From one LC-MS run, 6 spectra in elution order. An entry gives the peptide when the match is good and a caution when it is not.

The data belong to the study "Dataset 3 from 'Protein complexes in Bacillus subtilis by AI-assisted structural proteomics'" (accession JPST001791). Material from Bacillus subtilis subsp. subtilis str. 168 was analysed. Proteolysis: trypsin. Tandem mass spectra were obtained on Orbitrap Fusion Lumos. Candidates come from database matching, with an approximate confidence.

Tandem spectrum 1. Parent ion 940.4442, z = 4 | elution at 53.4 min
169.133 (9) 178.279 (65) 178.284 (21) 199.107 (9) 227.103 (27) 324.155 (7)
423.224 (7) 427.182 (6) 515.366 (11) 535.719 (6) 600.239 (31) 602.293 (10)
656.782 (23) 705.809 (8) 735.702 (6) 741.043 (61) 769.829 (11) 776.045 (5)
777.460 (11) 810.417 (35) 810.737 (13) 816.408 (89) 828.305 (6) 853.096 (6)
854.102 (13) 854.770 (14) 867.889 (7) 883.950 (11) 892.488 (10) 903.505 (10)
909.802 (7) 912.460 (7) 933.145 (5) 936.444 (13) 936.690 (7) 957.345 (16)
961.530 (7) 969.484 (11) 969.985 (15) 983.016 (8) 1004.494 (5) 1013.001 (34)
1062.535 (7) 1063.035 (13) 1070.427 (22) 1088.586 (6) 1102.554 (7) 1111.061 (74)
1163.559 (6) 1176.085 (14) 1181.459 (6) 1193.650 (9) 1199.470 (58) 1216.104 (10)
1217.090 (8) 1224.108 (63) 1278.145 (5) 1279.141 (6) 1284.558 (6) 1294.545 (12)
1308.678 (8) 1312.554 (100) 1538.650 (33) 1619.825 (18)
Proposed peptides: not identified

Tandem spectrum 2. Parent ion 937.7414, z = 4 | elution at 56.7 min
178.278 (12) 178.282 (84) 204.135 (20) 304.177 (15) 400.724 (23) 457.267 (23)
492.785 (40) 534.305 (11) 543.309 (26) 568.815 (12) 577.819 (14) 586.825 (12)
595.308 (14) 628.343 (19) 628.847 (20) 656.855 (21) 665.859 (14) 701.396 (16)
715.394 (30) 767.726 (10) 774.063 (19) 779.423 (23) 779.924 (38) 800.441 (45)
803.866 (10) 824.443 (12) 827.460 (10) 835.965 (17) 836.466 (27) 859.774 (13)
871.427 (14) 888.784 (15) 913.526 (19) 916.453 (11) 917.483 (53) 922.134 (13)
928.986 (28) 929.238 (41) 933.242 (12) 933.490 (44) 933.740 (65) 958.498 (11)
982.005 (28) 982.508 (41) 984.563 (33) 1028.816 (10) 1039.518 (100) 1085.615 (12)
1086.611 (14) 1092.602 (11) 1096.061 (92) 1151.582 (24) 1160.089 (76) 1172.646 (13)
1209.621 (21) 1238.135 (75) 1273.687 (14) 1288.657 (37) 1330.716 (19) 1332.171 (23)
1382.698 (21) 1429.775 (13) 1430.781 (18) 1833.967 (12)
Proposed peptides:
  FRPSLAQLATSTGVQIDEPSLLESDRLLDEYVGK: 90%
Mods: none | Bond coverage: 16 of 33 | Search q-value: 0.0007 | Order not fixed by the main ion series: F1-R2, P3-Q7, P19-D25, R26-D29, E30-V32, G33-K34
Explained peaks: y2 (204.135); y5 (595.308); y9 (1092.602); y16 (1833.967); y16²⁺ (917.483); y17²⁺ (982.005); y18²⁺ (1039.518); y19²⁺ (1096.061); y20²⁺ (1160.089); y21²⁺ (1209.621); y22²⁺ (1238.135); y23²⁺ (1288.657); y24²⁺ (1332.171); y25²⁺ (1382.698); y25³⁺ (922.134); b2 (304.177); b7 (800.441); b7²⁺ (400.724); b8 (913.526); b8²⁺ (457.267); b9 (984.563); b9²⁺ (492.785); b10 (1085.615); b10²⁺ (543.309); b11 (1172.646); b11²⁺ (586.825); b12 (1273.687); b13 (1330.716); b13²⁺ (665.859); b14 (1429.775); b14²⁺ (715.394); b15²⁺ (779.423); b16²⁺ (835.965); y20-NH3²⁺ (1151.582); b10-H2O²⁺ (534.305); b11-H2O²⁺ (577.819); b12-H2O²⁺ (628.343); b13-H2O²⁺ (656.855); prec-H2O⁴⁺ (933.242); prec-NH3⁴⁺ (933.490); b12-H2O²⁺ M+1 (628.847); b15²⁺ M+1 (779.924); b16²⁺ M+1 (836.466); prec-NH3⁴⁺ M+1 (933.740); y17²⁺ M+1 (982.508); b10 M+1 (1086.611); b14 M+1 (1430.781)

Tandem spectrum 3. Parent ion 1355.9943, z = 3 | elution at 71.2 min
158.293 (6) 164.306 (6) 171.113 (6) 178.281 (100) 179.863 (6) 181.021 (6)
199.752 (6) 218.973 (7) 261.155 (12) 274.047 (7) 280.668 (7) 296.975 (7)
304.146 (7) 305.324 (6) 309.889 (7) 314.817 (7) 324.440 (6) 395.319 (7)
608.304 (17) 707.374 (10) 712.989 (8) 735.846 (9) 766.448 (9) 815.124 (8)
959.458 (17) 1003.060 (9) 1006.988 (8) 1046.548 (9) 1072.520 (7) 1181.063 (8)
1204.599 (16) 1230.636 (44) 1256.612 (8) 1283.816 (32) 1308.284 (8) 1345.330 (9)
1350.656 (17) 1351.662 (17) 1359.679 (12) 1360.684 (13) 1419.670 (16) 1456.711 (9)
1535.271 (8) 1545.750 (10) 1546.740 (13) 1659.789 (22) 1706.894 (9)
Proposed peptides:
  GLEPVEPREDYGIAENFLYTLNGEEPSPIEVEAFNK: 90%
Mods: none | Bond coverage: 9 of 35 | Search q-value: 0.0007 | Order not fixed by the main ion series: G1-L2, E3-L21, G23-E24, P26-S27, P28-E30, E32-F34, N35-K36
Explained peaks: y2 (261.155); y5 (608.304); y6 (707.374); y9 (1046.548); y11 (1230.636); y12 (1359.679); y14 (1545.750); y15 (1659.789); b2 (171.113); b18-NH3²⁺ (1006.988); y12 M+1 (1360.684)

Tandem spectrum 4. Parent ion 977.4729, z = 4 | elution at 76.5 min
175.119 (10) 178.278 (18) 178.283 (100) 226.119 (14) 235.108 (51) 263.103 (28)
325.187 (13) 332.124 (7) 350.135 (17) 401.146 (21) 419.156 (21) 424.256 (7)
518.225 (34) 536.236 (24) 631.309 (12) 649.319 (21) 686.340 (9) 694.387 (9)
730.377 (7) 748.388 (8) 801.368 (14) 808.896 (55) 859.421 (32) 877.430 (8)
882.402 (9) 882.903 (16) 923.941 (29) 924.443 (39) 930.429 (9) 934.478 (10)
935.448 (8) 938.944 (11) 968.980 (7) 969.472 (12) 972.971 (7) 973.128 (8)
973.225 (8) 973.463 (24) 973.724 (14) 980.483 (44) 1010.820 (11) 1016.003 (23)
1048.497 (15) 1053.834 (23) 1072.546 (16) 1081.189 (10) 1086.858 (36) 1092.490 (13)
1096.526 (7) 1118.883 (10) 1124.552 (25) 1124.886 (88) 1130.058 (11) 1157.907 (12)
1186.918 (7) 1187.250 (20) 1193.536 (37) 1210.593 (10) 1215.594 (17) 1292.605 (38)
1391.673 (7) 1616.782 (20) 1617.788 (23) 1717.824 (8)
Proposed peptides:
  DFSSVLVELDFHQMDLALETPQVVTYQDSC[+71.0371]HLR: 90%
Explained peaks: y1 (175.119); y5 (686.340); y6 (801.368); y8 (1092.490); y9 (1193.536); y10 (1292.605); y11 (1391.673); y13 (1616.782); y13²⁺ (808.896); y14 (1717.824); y14²⁺ (859.421); y15²⁺ (923.941); y16²⁺ (980.483); y17²⁺ (1016.003); y18²⁺ (1072.546); y19²⁺ (1130.058); y24³⁺ (973.128); y25³⁺ (1010.820); y26³⁺ (1053.834); y27³⁺ (1086.858); y28³⁺ (1124.552); y31³⁺ (1215.594); b2 (263.103); b3 (350.135); b5 (536.236); b6 (649.319); b7 (748.388); b8 (877.430); b15²⁺ (882.402); b16²⁺ (938.944); b3-H2O (332.124); b4-H2O (419.156); b5-H2O (518.225); b6-H2O (631.309); b7-H2O (730.377); b16-NH3²⁺ (930.429); a2 (235.108); prec-H2O⁴⁺ (972.971); prec-NH3⁴⁺ (973.225); int PQ (226.119); int PQV (325.187); int PQVV (424.256); b15²⁺ M+1 (882.903); y15²⁺ M+1 (924.443); y24³⁺ M+1 (973.463); y28³⁺ M+1 (1124.886); y13 M+1 (1617.788)

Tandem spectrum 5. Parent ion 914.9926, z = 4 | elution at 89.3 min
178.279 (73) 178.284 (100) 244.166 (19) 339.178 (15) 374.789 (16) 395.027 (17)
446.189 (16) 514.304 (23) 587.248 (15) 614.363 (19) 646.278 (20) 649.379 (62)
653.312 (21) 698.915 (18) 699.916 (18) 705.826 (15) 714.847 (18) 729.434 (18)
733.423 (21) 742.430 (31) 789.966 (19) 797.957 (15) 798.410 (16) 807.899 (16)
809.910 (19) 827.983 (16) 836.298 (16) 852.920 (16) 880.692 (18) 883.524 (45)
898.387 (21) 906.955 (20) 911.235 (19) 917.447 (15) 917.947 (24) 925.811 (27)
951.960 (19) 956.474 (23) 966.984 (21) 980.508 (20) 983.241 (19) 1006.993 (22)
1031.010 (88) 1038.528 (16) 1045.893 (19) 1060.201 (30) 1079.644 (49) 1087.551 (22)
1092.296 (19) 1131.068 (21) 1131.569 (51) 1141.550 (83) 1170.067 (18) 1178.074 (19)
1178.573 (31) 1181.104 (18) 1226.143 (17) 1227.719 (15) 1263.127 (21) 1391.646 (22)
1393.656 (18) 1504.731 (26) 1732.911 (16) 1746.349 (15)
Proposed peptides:
  KLVENVSLPVFAVSLGAVESILSYPATMSHAAMPK: 90%
Mods: none | Bond coverage: 13 of 34 | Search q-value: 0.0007 | Order not fixed by the main ion series: K1-L8, P9-V10, F11-A12, G16-A17, S20-I21, S23-Y24, P25-M33, P34-K35
Explained peaks: y2 (244.166); y11 (1141.550); y13 (1391.646); y14 (1504.731); y16²⁺ (852.920); y17²⁺ (917.447); y18²⁺ (966.984); y20²⁺ (1031.010); y21²⁺ (1087.551); y22²⁺ (1131.068); b8 (883.524); b10 (1079.644); b12²⁺ (649.379); b13²⁺ (698.915); b14²⁺ (742.430); b14-H2O²⁺ (733.423); b15-H2O²⁺ (789.966); int PVFAV (514.304); y17²⁺ M+1 (917.947); y22²⁺ M+1 (1131.569)

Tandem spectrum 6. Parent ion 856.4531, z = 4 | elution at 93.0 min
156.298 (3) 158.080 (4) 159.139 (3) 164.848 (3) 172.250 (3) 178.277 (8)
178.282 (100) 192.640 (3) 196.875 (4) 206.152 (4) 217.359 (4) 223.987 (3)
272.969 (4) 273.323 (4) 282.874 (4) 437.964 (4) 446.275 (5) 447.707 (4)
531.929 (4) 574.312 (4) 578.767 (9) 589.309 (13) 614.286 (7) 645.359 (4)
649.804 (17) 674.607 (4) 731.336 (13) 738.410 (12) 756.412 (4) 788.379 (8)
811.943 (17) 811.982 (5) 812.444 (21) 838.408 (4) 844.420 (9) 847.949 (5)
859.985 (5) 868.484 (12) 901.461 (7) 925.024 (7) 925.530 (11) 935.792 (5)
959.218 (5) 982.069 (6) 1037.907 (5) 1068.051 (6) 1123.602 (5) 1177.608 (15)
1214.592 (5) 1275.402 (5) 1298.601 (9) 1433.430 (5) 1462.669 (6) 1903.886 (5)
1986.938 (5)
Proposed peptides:
  DIALNHSFEEAAYLILFGKLPSTEELQVFK: 90%
Mods: none | Bond coverage: 9 of 29 | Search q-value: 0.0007 | Order not fixed by the main ion series: D1-E10, G18-L20, P21-K30
Explained peaks: y10 (1177.608); y10²⁺ (589.309); y13²⁺ (738.410); y14²⁺ (811.943); y15²⁺ (868.484); y16²⁺ (925.024); b10²⁺ (578.767); b11²⁺ (614.286); b12 (1298.601); b12²⁺ (649.804); b13²⁺ (731.336); b15²⁺ (844.420); b20²⁺ (1123.602); int LFGK (446.275); y14²⁺ M+1 (812.444); y16²⁺ M+1 (925.530)